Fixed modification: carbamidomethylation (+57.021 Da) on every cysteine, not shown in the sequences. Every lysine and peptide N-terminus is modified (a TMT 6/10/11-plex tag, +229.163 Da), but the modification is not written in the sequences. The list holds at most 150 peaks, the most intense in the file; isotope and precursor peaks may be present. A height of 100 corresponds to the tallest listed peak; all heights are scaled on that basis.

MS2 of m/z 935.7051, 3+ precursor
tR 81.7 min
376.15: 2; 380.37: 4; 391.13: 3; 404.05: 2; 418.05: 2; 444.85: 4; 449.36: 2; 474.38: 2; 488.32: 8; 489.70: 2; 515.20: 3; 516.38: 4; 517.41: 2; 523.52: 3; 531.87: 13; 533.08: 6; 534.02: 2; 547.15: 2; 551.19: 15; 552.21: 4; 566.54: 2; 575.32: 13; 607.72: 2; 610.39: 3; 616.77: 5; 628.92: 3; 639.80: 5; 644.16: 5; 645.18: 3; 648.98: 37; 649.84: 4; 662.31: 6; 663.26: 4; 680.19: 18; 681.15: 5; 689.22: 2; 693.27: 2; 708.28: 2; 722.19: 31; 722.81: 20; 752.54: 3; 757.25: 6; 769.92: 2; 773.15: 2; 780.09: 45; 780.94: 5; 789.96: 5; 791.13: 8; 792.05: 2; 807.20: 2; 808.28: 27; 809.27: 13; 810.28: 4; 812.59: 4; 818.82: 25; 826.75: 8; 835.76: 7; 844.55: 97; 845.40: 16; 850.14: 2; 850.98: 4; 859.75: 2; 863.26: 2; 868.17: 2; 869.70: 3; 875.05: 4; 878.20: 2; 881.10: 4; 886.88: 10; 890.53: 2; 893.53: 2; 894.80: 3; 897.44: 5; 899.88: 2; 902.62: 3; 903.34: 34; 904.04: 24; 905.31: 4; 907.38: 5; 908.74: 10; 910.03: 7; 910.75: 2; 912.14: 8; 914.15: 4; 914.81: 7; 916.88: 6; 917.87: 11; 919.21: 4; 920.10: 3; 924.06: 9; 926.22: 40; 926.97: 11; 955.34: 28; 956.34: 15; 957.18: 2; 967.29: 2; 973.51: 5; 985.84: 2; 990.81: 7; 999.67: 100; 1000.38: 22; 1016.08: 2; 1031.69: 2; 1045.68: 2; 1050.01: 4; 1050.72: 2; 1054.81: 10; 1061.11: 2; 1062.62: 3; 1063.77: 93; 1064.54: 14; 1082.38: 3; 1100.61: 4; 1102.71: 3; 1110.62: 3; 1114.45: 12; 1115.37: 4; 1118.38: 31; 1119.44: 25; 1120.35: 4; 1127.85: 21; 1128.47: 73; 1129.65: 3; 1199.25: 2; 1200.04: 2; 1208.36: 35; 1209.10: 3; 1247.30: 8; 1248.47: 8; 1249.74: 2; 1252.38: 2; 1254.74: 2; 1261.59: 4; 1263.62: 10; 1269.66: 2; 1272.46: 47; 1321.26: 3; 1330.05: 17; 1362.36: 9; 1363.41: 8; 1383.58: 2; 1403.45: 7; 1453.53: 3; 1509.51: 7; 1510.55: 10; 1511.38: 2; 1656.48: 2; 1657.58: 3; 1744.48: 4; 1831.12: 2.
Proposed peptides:
1. EREDESSSM(ox)FDEYFQECQDE [99%]
Mods: oxidation on M9
Formula: C112[13C]4H166N27[15N]O49S2
Calculated mass: 2804.0904 Da
Error: +1.1 ppm
Matched intensity: 53%
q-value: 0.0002
Precursor neutral mass: 2804.093 Da
Residues the ladder does not order: E1-S6, D19-E20
Marked peaks:
y(3): 391.13
y(4): 551.19
y(5): 680.19
y(6): 808.28
y(7): 955.34
y(8): 1118.38
y(10): 1362.36
y(11): 1509.51
y(12): 1656.48
b(6)^2+: 488.32
b(7): 1062.62
b(7)^2+: 531.87
b(8)^2+: 575.32
b(9)^2+: 648.98
b(10)^2+: 722.19
b(11)^2+: 780.09
b(12)^2+: 844.55
b(13)^2+: 926.22
b(14)^2+: 999.67
b(15)^2+: 1063.77
b(16)^2+: 1127.85
b(17)^2+: 1208.36
b(18)^2+: 1272.46
y(4) 13C: 552.21
y(5) 13C: 681.15
y(6) 13C: 809.27
y(7) 13C: 956.34
y(8) 13C: 1119.44
y(10) 13C: 1363.41

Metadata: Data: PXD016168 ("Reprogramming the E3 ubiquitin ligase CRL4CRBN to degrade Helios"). The origin of the sample is Homo sapiens. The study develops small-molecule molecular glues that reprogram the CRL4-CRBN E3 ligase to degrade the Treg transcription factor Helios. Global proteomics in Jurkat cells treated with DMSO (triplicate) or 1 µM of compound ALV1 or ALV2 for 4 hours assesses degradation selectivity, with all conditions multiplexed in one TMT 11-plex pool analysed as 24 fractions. The sample: run type: fraction series; strain: Jurkat; material: cells; health: T-cell acute lymphoblastic leukemia cell line; time: 4 hours; tmt channels: vehicle (DMSO) x3, ALV1 1 µM, ALV2 1 µM; fraction: 1. For digestion, trypsin was used. Fragment spectra were generated by CID and measured on Orbitrap Fusion Lumos. Fragment tolerance: 0.5 m/z.